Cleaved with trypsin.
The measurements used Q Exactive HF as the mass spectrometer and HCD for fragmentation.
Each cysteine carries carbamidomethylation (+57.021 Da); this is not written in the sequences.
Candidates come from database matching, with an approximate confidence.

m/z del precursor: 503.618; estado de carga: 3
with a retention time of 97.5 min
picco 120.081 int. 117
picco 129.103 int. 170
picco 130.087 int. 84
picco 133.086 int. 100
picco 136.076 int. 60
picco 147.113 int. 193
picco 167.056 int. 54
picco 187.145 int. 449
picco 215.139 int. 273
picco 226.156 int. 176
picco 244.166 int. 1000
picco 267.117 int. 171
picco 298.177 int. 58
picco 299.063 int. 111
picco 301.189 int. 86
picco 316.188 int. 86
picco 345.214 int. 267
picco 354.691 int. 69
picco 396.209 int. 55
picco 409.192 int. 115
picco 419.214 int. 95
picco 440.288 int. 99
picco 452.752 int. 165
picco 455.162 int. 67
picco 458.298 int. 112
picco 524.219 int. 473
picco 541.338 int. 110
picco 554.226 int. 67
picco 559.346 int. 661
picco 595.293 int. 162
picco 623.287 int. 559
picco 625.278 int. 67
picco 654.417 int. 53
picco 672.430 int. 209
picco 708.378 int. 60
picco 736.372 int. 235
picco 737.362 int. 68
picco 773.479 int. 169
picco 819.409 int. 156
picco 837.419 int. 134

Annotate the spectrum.
147.113 → y1
458.298 → y4
559.346 → y5
672.430 → y6
773.479 → y7
524.219 → b4
623.287 → b5
736.372 → b6
837.419 → b7
129.103 → y1-H2O
130.087 → y1-NH3
440.288 → y4-H2O
541.338 → y5-H2O
654.417 → y6-H2O
819.409 → b7-H2O
595.293 → a5
708.378 → a6
187.145 → internal-LT-CO
215.139 → internal-LT
298.177 → internal-TIT-H2O
316.188 → internal-TIT
136.076 → imm. Y

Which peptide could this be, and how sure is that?
1. NM[Oxidation]VYVLTITTPLK, probability 90%
2. NM[Oxidation]VYVLTITTLPK, probability 10%
Two adjacent residues could be the other way round.

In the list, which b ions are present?
b4, b5, b6 and b7.

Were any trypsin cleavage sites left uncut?
No, none.

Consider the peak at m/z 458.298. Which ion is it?
The ion observed at m/z 458.298 is y4. It represents the last 4 residues (TPLK), charge 1+.